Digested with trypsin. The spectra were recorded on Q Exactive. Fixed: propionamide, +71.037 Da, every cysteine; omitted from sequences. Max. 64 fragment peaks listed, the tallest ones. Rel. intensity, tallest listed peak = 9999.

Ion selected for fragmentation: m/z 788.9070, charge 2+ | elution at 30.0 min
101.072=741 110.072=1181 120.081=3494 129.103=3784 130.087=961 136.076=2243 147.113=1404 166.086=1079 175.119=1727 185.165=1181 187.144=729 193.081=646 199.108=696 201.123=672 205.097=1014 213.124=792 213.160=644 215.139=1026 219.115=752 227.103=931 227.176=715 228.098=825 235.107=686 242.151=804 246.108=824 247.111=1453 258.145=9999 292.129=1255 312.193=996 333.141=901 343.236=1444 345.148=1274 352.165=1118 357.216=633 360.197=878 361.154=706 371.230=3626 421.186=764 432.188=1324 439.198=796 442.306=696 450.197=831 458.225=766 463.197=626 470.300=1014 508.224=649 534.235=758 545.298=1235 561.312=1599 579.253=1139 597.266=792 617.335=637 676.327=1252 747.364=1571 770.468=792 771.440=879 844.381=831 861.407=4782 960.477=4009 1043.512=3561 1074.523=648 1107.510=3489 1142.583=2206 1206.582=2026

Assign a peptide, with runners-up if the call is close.
SGLLVM(ox)VNADNNSVK
Reliability: 99%
Close rivals: n/a

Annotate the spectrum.
b3+ = 258.145, y8+ = 861.407, y9+ = 960.477, y1-H2O+ = 129.103, b4+ = 371.230, y10-CH4SO+ = 1043.512, y10+ = 1107.510, y11-CH4SO+ = 1142.583, y11+ = 1206.582, y7+ = 747.364, a4+ = 343.236, y1+ = 147.113, y6+ = 676.327, b5+ = 470.300, y1-NH3+ = 130.087, internal LVM(ox) = 360.197, y8-NH3+ = 844.381, internal M(ox)VN = 361.154, a5+ = 442.306, b6+ = 617.335

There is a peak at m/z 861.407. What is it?
The peak at m/z 861.407 is the ion y8+, which here means the last 8 residues (NADNNSVK), charge 1+.

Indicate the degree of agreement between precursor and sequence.
The mass error is +4.3 ppm, as the calculated m/z is 788.9036.

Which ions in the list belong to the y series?
y1, y6, y7, y8, y9, y10 and y11.